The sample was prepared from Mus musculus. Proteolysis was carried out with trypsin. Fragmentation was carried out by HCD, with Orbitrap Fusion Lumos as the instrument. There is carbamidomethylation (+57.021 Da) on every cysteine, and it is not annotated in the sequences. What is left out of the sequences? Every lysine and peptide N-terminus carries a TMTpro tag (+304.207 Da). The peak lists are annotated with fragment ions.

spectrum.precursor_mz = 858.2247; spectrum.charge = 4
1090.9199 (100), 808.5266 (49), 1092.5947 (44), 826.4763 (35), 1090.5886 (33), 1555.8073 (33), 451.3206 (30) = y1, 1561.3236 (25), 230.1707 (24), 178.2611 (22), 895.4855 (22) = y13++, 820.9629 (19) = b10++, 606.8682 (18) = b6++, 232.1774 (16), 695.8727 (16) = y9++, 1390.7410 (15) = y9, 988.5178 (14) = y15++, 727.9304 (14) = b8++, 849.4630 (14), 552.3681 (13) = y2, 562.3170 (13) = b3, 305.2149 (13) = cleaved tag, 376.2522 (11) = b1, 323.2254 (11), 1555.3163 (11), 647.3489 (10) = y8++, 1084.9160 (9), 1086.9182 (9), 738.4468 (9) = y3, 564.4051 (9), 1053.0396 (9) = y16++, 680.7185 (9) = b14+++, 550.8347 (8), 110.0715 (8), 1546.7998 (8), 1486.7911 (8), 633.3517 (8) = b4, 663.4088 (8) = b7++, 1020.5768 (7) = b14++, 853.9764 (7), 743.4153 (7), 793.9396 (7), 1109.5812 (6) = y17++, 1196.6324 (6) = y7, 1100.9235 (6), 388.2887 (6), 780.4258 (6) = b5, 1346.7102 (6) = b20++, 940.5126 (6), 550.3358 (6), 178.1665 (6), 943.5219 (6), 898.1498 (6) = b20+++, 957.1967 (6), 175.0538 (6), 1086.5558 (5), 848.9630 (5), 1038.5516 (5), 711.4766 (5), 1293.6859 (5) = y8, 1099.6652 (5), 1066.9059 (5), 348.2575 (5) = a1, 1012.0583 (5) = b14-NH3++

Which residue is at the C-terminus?
K, lysine.

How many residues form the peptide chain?
23 residues in total.

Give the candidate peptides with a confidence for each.
AGEAFKLEADVSGRPPPTMEWTK 99%

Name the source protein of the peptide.
Titin (Ttn, A2ASS6), residues 23264 to 23286.